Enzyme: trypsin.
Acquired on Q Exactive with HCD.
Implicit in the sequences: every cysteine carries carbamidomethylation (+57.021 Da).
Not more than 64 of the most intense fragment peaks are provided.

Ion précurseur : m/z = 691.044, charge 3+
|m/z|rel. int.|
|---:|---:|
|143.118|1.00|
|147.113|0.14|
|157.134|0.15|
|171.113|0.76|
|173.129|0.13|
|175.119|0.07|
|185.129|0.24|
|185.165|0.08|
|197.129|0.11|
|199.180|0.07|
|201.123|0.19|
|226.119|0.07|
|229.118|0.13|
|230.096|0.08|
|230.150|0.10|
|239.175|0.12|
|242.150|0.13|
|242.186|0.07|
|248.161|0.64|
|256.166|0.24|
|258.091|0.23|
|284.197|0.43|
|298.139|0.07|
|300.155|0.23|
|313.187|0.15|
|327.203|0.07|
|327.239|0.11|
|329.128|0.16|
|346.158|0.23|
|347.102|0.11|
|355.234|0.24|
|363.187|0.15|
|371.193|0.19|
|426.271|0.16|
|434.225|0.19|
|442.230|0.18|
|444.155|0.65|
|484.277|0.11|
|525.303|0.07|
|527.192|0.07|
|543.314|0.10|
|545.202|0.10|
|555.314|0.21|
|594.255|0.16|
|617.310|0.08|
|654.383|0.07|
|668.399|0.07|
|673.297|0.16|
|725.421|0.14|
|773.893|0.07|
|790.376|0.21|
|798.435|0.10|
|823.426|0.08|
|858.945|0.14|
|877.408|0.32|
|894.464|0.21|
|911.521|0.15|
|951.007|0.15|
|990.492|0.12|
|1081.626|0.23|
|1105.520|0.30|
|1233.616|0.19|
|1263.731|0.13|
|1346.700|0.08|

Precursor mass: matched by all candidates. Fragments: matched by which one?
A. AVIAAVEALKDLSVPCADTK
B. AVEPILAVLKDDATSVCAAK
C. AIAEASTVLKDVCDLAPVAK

A - AVIAAVEALKDLSVPCADTK.

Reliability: near certain
Peak labels: a2 143.12; y1 147.11; int IA-CO 157.13; b2 171.11; int LS-CO 173.13; int IA 185.13; int VP 197.13; int LS 201.12; int VE 229.12; int PC-CO 230.10; y2-H2O 230.15; int AAV 242.15; int LK 242.19; y2 248.16; int IAA 256.17; int PC 258.09; b3 284.20; int AVE 300.16; a4 327.24; int PCA 329.13; y6++ 346.16; int CAD 347.10; b4 355.23; y3 363.19; int AAVE 371.19; b5 426.27; y4 434.23; int PCAD 444.16; int PCADT 545.20; y5 594.26; y11++ 617.31; b7 654.38; y6-H2O 673.30; b8 725.42; y14++ 773.89; y7 790.38; y15++ 823.43; y16++ 858.95; y8 877.41; y17++ 894.46; y18++ 951.01; y9 990.49; b11 1081.63; y10 1105.52; y11 1233.62; b13-H2O 1263.73; y12 1346.70